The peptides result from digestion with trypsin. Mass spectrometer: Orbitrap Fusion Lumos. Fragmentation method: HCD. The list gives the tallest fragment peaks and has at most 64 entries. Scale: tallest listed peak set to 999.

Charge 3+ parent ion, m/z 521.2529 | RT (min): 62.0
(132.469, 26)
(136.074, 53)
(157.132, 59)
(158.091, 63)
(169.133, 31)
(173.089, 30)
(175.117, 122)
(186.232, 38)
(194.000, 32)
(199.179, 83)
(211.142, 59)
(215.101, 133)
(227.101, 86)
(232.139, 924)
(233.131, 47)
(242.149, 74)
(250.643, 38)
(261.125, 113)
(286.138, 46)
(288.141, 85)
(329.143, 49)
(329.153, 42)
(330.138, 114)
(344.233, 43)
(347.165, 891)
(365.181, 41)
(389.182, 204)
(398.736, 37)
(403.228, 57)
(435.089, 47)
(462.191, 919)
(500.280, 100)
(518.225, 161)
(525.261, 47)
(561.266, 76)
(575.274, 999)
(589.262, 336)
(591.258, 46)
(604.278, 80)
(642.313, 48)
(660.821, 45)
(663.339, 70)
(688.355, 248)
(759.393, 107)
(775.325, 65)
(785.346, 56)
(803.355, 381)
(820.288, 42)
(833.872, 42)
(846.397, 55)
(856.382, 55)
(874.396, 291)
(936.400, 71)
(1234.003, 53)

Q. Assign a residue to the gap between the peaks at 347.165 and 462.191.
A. The step is 115.026; aspartate (D) has residue mass 115.027 and matches it.

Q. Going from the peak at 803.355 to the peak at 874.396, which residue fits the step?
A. Observed 71.041, residue mass 71.037, matched to alanine (A).

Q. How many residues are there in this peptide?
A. 14 residues.

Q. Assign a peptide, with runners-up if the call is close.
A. M(ox)LQEAVDALLDN(deam)GR
Certainty: 99%

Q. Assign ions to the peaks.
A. 175.117 (y1), 232.139 (y2), 347.165 (y3), 462.191 (y4), 575.274 (y5), 288.141 (y5++), 688.355 (y6), 759.393 (y7), 261.125 (b2), 389.182 (b3), 518.225 (b4), 589.262 (b5), 803.355 (b7), 874.396 (b8), 158.091 (y1-NH3), 329.153 (y3-H2O), 330.138 (y3-NH3), 642.313 (y12-H2O++), 525.261 (b5-CH4SO), 785.346 (b7-H2O), 856.382 (b8-H2O), 233.131 (a2), 561.266 (a5), 846.397 (a8), 215.101 (internal VD), 242.149 (internal LQ), 286.138 (internal AVD), 329.143 (internal QEA)

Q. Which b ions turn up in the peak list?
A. b2, b3, b4, b5, b7 and b8.